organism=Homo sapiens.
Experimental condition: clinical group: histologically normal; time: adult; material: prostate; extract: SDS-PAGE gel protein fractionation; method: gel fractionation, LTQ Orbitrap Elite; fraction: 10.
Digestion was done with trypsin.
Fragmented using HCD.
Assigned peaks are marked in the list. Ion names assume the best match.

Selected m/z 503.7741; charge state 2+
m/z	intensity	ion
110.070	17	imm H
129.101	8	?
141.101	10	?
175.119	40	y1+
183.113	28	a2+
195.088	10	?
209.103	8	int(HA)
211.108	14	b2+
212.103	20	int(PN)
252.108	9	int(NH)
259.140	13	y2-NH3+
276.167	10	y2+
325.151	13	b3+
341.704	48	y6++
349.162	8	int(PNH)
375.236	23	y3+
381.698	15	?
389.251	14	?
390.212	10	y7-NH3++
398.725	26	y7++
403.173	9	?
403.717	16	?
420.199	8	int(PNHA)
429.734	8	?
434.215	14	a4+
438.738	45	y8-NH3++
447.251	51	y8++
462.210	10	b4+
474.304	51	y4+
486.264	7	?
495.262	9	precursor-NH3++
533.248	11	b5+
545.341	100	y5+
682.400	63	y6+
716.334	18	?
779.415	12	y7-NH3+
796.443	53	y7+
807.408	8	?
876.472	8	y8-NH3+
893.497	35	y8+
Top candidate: [Acetyl]-APNHAVVTR (99%)
Modifications: acetylation on the N-terminus; Calculated mass: 1005.5356 Da; Share of listed intensity explained: 86%; Source protein: Serotransferrin (TF, P02787); Protein positions: 601-609; Organism: Homo sapiens; Precursor neutral mass: 1005.534 Da; Order not fixed by the main ion series: none